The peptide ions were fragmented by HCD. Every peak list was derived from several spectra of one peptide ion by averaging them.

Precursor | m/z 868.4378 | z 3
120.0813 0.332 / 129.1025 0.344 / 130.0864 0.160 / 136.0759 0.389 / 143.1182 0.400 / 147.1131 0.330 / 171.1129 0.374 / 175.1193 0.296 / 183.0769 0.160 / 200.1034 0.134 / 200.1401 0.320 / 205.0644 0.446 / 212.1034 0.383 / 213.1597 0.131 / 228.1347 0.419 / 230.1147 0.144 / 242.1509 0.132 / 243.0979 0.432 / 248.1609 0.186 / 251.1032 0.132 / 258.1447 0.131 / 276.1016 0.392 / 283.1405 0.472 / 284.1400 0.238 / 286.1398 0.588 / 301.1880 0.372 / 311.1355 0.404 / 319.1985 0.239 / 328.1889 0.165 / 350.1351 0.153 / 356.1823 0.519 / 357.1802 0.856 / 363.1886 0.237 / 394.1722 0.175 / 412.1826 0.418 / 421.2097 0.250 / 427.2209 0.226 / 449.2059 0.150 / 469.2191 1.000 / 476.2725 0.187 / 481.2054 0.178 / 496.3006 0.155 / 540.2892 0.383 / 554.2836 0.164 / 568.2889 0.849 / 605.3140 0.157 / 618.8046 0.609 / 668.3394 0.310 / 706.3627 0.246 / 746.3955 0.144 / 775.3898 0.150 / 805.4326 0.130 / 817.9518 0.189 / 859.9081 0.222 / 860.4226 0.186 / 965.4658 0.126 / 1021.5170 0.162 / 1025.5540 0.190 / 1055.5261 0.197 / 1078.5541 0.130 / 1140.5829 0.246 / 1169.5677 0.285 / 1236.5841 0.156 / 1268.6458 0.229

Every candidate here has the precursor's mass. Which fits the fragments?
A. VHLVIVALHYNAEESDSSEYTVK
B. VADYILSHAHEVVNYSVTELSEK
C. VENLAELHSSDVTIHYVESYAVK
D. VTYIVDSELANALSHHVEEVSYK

B
Count the b and y ions that match: 1 for A, 16 for B, 1 for C and 2 for D.

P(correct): 99%
Peak identities:
  129.10 y1-H2O
  130.09 y1-NH3
  136.08 Imm-Y
  143.12 a2
  147.11 y1
  171.11 b2
  258.14 a3
  286.14 b3
  328.19 internal-EVV
  350.14 internal-ADY
  363.19 y3
  421.21 a4
  449.21 b4
  476.27 y4
  554.28 b10^2
  605.31 y5
  618.80 b11^2
  668.34 b12^2
  706.36 y6
  805.43 y7
  1021.52 y18^2
  1055.53 y9
  1169.57 y10
  1268.65 y11